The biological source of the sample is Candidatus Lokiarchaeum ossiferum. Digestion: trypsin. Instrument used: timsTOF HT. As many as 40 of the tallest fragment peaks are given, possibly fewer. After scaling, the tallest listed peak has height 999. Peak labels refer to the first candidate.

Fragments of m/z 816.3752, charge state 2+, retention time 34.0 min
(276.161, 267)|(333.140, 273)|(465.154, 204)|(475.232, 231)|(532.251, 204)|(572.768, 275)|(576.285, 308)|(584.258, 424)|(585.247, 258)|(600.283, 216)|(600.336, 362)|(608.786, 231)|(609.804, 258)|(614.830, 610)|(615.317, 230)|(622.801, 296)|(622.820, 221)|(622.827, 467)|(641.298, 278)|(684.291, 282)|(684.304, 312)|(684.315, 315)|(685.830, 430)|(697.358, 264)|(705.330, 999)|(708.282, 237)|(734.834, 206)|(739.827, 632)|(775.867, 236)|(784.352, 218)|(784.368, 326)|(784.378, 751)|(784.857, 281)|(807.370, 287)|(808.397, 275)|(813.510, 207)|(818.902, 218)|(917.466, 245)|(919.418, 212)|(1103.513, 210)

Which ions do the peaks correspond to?
y2+ 276.16, y4+ 576.29, y9++ 584.26, y11++ 684.32, y5+ 705.33, y12++ 734.83, precursor-CH4SO++ 784.37, precursor-H2O++ 807.37, y7+ 919.42

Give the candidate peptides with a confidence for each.
1. YTSIM(+15.99)TDVEHYTR (confidence 99%)

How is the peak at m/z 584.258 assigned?
The peak at m/z 584.258 is the ion y9++, which here means the last 9 residues (MTDVEHYTR), charge 2+.